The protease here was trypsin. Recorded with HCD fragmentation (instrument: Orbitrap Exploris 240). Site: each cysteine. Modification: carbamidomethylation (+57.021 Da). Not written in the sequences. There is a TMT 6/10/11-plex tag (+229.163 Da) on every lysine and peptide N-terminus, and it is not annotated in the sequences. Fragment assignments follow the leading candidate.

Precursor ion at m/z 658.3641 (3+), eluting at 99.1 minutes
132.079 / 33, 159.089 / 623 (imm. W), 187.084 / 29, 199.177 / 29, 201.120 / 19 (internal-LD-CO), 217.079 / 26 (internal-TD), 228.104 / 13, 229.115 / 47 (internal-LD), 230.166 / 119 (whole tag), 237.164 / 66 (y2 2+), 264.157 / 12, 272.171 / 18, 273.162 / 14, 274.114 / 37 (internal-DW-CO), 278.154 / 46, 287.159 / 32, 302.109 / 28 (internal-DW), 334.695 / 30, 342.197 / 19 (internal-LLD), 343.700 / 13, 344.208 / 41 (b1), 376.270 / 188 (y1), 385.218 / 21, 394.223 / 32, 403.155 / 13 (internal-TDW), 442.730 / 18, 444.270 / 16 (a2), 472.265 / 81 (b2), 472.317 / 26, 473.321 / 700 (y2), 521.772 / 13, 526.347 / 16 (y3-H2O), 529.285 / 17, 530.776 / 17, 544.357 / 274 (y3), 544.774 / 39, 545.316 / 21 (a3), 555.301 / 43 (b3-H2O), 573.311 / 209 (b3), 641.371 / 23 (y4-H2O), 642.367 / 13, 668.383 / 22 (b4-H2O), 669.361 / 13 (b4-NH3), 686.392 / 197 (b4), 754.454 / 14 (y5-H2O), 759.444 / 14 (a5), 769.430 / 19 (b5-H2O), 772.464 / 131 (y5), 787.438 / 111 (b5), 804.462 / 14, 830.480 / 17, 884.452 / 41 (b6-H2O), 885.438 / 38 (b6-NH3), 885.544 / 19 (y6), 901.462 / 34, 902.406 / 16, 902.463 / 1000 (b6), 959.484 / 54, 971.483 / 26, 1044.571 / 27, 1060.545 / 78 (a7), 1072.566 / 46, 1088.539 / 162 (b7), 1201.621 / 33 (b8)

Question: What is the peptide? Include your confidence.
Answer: NQTLTDWLLDAPK
Confidence: very high, 99%
Not ruled out: none in contention

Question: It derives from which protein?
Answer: Synaptojanin-1 (Synj1, Q8CHC4), residues 555 to 567.

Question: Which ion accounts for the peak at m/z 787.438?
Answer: m/z 787.438 is due to b5, that is, the first 5 residues (NQTLT), charge 1+.